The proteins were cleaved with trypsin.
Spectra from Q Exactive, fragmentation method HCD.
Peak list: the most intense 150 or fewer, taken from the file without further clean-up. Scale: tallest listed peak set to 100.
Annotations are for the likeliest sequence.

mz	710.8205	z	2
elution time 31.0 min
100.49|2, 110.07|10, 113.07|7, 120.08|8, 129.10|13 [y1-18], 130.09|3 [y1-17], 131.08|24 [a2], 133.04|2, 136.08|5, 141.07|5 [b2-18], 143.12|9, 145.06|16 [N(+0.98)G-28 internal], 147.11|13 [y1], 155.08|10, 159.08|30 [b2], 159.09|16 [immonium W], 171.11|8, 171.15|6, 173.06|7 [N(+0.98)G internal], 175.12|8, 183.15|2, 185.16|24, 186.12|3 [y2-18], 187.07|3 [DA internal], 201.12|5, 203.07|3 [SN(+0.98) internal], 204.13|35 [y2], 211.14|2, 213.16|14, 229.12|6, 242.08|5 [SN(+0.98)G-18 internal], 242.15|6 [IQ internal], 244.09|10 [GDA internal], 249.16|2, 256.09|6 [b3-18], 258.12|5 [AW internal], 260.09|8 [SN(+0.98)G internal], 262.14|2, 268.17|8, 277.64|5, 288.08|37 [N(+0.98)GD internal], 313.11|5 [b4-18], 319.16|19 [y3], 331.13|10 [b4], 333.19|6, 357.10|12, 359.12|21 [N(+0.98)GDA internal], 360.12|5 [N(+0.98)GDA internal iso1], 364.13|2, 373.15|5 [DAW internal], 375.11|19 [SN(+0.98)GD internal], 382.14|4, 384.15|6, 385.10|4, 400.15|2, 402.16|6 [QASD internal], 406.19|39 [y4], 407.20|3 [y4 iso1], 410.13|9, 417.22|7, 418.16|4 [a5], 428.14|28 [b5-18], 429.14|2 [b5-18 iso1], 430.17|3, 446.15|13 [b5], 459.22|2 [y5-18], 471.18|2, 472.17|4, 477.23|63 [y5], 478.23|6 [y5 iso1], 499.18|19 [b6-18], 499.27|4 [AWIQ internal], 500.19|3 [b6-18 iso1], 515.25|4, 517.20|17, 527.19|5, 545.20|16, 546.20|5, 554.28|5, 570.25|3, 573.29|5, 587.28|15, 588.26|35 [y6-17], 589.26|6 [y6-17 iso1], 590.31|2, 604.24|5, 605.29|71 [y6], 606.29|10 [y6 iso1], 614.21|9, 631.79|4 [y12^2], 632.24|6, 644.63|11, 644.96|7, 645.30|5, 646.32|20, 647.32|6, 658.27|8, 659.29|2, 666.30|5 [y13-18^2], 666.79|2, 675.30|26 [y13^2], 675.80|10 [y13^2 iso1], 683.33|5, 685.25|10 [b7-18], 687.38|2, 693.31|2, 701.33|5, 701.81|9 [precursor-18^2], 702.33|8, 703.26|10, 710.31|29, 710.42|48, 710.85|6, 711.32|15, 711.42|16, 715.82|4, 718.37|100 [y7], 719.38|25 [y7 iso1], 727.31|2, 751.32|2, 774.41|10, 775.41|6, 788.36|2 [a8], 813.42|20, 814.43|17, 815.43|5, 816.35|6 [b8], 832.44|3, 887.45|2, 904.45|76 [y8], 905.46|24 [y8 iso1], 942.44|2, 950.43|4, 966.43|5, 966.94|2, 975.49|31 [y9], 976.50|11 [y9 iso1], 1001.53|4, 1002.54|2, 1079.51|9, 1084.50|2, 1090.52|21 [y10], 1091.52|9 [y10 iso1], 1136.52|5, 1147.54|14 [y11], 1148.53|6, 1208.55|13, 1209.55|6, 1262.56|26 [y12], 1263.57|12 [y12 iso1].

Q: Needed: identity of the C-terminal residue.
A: Lysine, i.e. K.

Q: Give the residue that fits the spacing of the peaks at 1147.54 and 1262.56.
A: The match is asparagine (N) with deamidation: gap 115.02, residue mass 115.03.

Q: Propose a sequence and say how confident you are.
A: ASN(+0.98)GDAWIQASDGK, firm

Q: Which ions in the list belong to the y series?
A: y1, y2, y3, y4, y5, y6, y7, y8, y9, y10, y11, y12 and y13.